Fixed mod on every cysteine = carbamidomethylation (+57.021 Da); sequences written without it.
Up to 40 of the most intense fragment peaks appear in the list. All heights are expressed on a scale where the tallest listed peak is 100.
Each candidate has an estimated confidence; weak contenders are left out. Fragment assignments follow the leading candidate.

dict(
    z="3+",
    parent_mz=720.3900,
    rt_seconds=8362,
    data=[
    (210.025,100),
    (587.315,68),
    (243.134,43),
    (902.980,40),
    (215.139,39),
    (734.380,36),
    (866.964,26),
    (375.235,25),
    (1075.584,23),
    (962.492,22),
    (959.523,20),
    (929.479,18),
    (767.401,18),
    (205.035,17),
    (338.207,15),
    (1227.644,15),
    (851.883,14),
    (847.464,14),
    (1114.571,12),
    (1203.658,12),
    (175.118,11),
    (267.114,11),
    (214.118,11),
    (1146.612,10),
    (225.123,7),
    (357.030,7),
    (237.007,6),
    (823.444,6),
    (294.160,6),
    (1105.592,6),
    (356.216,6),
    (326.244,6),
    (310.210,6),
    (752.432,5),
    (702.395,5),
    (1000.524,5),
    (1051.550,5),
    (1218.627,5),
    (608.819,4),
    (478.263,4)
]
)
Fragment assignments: [(175.118, "y1"), (375.235, "y3"), (587.315, "y5"), (294.160, "y5++"), (734.380, "y6"), (847.464, "y7"), (962.492, "y8"), (1075.584, "y9"), (1203.658, "y10"), (823.444, "y14++"), (866.964, "y15++"), (243.134, "b2"), (356.216, "b3"), (225.123, "b2-H2O"), (338.207, "b3-H2O"), (215.139, "a2")]
Best candidate: ELIASLSNQKLDIFPDSLR - very likely, 90%
PTMs: none | Elemental formula: C96H159N25O31 | Theoretical neutral mass: 2158.1634 Da | Share of listed intensity explained: 51% | Cleavages seen: 12 of 18 | Protein: Saccharopine dehydrogenase (aass-1, U4PFH6) | Observed mass: 2158.148 Da

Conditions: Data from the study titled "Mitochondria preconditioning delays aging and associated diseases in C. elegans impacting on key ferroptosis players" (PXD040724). The sample was sourced from Caenorhabditis elegans. Experimental condition: material: whole worms; extract: tryptic digest of worm lysate. Peptides were produced with trypsin as the protease. These spectra were measured on Q Exactive.